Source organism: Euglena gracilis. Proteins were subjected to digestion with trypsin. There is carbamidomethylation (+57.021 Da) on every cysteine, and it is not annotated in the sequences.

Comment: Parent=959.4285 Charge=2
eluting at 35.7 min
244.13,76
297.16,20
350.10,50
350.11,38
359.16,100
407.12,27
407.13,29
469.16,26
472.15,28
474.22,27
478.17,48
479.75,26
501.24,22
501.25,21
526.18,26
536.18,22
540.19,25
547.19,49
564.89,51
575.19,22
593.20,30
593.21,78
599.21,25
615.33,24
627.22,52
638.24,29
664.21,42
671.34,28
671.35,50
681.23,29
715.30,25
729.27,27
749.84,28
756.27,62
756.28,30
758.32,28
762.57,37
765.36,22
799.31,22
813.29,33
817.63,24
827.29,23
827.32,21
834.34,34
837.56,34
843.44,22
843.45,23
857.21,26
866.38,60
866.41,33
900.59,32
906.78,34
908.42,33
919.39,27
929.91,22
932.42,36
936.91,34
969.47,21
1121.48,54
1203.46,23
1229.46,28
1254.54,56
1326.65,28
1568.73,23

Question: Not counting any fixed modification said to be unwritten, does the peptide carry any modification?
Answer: No reportable modification.

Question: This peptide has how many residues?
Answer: 19 amino acid residues.

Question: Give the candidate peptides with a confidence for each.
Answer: GEYAGDYGFDTAGLAADPK, near certain, 99%

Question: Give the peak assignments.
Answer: 479.75 = y10(2+), 501.25 = y5, 575.19 = b6-H2O, 593.21 = b6, 671.35 = y7, 756.28 = b7, 813.29 = b8, 843.45 = y9, 866.41 = y17(2+), 1229.46 = b12-H2O, 1568.73 = y16